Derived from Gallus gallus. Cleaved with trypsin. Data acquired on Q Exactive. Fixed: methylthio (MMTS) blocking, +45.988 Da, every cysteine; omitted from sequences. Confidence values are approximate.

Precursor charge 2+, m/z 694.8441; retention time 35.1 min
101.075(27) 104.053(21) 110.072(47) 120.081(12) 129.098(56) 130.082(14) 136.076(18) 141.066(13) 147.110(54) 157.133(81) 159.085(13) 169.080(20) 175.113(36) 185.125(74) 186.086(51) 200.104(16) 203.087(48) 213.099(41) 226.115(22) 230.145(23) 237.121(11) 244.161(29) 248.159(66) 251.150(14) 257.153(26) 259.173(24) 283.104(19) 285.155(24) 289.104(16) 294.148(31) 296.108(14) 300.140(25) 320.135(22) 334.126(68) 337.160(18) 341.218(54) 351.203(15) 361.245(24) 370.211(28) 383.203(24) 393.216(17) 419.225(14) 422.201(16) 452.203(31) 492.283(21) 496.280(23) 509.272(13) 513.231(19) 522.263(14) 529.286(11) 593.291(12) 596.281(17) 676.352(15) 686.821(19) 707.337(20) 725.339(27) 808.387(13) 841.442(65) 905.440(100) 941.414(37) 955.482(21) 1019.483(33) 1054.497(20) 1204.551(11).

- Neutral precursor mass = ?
  1387.674 Da; that is (m/z − 1.00728) times 2.

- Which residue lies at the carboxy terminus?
  Lysine [K].

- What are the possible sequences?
  ALGQNPTNAEVM[Oxidation]K
Confidence in the match: very strong, 99%

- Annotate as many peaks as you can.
  104.053 is immonium M; 147.110 is y1+; 157.133 is a2+; 185.125 is b2+; 294.148 is y2+; 370.211 is b4+; 393.216 is y3+; 513.231 is int(PTNAE); 522.263 is y4+; 593.291 is y5+; 707.337 is y6+; 808.387 is y7+; 841.442 is y8-CH4SO+; 905.440 is y8+; 955.482 is y9-CH4SO+; 1019.483 is y9+; 1204.551 is y11+

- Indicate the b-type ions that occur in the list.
  b2 and b4.

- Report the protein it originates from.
  Myosin light polypeptide 6 (MYL6, P02607), residues 38 to 50.

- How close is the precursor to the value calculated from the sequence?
  With a calculated m/z of 694.8456, the error comes to -2.1 ppm.